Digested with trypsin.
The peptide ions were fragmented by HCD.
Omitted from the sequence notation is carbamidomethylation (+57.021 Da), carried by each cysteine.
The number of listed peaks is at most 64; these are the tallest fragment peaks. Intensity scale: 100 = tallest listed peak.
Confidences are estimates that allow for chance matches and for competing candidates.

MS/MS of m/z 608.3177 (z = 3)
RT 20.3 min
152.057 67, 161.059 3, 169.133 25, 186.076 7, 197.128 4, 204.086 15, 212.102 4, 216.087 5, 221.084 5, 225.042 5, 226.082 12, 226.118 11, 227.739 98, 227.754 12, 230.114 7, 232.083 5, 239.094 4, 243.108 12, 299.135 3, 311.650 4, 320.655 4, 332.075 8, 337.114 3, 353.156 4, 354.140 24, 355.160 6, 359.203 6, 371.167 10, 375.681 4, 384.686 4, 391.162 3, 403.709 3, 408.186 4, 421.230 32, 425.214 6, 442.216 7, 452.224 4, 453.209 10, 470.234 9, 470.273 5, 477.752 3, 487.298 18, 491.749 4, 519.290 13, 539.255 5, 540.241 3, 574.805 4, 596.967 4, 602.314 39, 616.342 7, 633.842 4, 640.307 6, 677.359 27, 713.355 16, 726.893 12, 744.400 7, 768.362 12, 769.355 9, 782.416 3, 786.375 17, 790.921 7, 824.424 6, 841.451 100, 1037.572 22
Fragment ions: y4 (487.298); y5 (616.342); y6 (744.400); y7 (841.451); y7++ (421.230); y9 (1037.572); y9++ (519.290); y11++ (633.842); y12++ (677.359); y13++ (726.893); y14++ (790.921); b2 (243.108); b3 (371.167); b4 (470.234); b7 (786.375); y4-NH3 (470.273); y7-NH3 (824.424); y10-NH3++ (574.805); y14-NH3++ (782.416); b2-NH3 (226.082); b3-H2O (353.156); b3-NH3 (354.140); b4-H2O (452.224); b4-NH3 (453.209); b5-H2O (539.255); b5-NH3 (540.241); b6-H2O (640.307); b7-H2O (768.362); precursor-H2O+++ (602.314); internal-PV-CO (169.133); internal-PV (197.128); internal-TQ-H2O (212.102); internal-QP (226.118); internal-TQ (230.114); internal-PQE (355.160)
First choice: QNQVSTQPVPQEPSRK
Confidence: 0.99
Theoretical neutral mass: 1821.9333 Da | Precursor error: -1.1 ppm | Matched intensity: 60% | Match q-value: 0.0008 | Neutral mass: 1821.931 Da | Order not fixed by the main ion series: Q1-N2, T6-Q7, P8-V9, P13-K16